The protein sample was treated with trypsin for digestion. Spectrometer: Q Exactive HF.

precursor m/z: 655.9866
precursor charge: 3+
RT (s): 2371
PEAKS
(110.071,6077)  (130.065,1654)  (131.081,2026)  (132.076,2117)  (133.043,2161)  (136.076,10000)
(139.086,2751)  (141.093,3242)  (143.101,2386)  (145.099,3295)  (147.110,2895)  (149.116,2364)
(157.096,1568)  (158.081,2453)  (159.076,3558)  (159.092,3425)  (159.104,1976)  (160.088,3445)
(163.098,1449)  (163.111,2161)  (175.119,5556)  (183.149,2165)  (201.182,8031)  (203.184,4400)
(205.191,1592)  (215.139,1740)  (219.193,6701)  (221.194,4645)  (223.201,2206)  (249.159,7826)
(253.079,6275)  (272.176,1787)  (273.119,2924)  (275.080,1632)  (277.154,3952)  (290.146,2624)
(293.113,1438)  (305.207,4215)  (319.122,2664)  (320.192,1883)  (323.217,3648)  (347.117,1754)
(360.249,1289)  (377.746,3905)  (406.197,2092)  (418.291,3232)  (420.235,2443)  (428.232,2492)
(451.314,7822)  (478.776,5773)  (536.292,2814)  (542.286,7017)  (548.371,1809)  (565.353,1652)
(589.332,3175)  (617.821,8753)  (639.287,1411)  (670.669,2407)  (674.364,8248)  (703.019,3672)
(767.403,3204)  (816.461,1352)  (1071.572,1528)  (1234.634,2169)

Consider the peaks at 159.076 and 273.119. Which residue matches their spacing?
Difference 114.043, in line with asparagine (N) (residue mass 114.043).

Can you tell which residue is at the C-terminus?
Arginine, i.e. R.

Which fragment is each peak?
175.119 = y1 +R; 377.746 = y3²⁺ +K(+304.21)F; 478.776 = y5²⁺ +SD; 1071.572 = y6 +D; 536.292 = y6²⁺; 1234.634 = y7 +Y; 617.821 = y7²⁺; 674.364 = y8²⁺ +L; 767.403 = y9²⁺ +W; 159.076 = b2 +TG; 273.119 = b3 +N; 131.081 = a2; 133.043 = Imm-C(cam); 136.076 = Imm-Y; 159.092 = Imm-W

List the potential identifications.
TGNC(+57.02)WLYDSDK(+304.21)FR
Confidence in the match: confident
Could also be: n/a

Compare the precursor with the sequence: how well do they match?
The m/z calculates to 655.9859, so the error is +1.1 ppm.

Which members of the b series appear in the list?
b2 and b3.